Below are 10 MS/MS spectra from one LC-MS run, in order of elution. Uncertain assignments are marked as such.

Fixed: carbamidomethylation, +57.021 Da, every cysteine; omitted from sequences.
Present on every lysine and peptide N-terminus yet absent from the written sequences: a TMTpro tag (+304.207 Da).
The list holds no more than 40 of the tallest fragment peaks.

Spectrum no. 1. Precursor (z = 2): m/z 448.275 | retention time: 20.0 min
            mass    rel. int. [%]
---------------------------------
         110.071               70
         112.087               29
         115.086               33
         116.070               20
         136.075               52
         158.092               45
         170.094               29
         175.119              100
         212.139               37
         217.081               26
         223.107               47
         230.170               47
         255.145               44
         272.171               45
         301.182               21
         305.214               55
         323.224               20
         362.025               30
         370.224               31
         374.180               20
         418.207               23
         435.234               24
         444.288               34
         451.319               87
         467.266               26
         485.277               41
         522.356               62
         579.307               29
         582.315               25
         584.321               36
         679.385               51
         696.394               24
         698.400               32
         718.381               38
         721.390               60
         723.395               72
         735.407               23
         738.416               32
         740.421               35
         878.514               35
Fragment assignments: -
Suggested sequence: no peptide assigned

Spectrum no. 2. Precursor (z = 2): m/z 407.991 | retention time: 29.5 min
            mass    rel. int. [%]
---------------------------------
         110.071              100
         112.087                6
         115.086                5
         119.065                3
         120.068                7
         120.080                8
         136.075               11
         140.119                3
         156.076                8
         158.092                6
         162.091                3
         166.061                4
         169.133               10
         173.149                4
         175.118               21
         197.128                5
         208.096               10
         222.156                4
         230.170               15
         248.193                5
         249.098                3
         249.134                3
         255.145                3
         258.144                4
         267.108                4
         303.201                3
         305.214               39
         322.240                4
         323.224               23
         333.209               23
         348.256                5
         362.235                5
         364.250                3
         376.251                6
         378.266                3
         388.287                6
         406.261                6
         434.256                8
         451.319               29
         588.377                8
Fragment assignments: -
Suggested sequence: none found

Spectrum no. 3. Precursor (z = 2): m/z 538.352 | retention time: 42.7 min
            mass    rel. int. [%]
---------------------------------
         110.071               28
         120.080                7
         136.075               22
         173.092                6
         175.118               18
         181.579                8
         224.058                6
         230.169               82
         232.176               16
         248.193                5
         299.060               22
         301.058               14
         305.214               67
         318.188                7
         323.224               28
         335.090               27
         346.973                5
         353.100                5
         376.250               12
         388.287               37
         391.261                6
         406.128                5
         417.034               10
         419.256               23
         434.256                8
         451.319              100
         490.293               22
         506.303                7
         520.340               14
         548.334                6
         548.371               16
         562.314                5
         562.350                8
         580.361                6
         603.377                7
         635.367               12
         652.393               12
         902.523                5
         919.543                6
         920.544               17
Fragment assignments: -
Suggested sequence: no reliable match

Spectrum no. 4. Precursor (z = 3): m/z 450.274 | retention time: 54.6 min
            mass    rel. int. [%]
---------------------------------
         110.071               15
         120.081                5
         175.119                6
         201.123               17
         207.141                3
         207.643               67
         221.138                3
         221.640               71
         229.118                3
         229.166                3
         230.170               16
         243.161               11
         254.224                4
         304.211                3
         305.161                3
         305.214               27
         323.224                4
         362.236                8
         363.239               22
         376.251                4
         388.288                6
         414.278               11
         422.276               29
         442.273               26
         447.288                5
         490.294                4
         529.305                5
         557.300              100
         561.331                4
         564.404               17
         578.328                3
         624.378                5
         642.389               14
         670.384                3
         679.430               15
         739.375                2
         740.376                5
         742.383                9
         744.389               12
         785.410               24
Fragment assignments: -
Suggested sequence: none found

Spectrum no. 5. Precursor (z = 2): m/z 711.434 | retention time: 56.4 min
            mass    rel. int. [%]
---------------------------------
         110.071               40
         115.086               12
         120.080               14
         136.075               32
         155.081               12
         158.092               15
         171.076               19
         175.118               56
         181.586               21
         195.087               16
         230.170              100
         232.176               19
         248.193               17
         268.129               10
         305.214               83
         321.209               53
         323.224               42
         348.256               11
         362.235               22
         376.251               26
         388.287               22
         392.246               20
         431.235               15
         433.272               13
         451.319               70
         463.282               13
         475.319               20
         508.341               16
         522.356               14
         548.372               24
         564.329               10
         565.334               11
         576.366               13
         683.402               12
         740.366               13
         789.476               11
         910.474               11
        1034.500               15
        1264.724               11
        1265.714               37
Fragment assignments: intact tag at 305.214, b1 at 362.235, y1 at 451.319, b2 at 475.319, y2 at 548.372, b3 at 576.366, y5 at 789.476
Suggested sequence: GLTGPSGPK
Reliability: strong, 90%
Not ruled out: none in contention
Calculated monoisotopic mass: 1420.8535 Da
Species: Mus musculus
Order taken from the database: P5-G7

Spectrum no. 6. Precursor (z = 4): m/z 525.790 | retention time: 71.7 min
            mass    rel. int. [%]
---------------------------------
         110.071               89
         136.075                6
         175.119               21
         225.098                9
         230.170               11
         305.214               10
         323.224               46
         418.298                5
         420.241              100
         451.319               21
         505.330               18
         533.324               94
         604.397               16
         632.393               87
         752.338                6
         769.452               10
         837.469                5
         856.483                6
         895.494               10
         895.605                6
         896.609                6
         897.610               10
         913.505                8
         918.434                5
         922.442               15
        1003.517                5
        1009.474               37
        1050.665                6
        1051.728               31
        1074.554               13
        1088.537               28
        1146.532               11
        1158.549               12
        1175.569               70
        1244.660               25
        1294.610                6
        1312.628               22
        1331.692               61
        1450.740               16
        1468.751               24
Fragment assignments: -
Suggested sequence: no reliable match

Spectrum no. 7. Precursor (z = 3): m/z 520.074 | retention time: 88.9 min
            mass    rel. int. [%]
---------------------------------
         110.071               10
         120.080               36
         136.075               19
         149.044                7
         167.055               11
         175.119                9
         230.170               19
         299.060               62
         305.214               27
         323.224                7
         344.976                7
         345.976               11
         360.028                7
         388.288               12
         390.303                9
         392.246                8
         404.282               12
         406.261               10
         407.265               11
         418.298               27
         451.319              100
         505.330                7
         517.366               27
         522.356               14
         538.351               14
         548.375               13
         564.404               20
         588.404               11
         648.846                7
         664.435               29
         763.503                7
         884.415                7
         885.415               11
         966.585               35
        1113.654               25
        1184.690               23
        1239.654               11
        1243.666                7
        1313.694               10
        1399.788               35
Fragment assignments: -
Suggested sequence: no reliable match

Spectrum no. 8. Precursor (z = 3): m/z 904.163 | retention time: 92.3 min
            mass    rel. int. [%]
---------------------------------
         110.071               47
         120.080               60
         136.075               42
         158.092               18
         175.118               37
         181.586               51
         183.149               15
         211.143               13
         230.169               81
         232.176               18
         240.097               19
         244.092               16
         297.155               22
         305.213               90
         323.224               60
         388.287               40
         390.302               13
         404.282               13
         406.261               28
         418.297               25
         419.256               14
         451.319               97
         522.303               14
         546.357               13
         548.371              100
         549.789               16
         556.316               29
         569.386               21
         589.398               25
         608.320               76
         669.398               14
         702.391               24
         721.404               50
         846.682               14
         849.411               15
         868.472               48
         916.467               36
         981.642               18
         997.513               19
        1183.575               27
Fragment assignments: -
Suggested sequence: none found

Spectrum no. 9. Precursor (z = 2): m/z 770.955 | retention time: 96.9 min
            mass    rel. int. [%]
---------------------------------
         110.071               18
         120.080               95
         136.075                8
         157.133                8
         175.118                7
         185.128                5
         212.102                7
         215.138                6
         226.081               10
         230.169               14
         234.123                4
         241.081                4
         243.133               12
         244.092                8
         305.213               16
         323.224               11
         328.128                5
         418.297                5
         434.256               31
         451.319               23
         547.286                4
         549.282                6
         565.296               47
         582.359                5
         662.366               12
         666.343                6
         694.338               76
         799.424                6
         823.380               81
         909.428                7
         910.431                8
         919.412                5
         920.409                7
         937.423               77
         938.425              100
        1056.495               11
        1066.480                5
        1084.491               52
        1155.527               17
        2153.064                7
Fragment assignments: -
Suggested sequence: no peptide assigned

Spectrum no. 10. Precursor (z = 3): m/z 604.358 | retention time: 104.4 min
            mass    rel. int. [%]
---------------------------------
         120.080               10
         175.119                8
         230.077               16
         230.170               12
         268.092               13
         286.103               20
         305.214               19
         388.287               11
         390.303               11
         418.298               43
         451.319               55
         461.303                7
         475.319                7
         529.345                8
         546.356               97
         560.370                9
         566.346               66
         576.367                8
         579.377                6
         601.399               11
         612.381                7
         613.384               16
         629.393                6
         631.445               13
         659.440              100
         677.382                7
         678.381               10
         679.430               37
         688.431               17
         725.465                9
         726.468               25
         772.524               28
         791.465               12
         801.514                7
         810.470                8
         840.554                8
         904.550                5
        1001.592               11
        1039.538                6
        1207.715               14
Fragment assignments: intact tag at 305.214, a1 at 390.303, b1 at 418.298, y1 at 451.319, b2 at 546.356, a3 at 631.445, b3 at 659.440, b4 at 772.524, y6 at 1039.538
Suggested sequence: LQLIEELCGK
Reliability: moderate, 65%
Not ruled out: none in contention

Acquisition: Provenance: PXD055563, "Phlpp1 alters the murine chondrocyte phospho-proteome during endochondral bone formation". The analysed material came from Mus musculus. Sample details: material: chondrocytes; extract: total protein (unenriched); fraction: 12. Proteolytic enzyme: trypsin. Spectra from Orbitrap Fusion Lumos.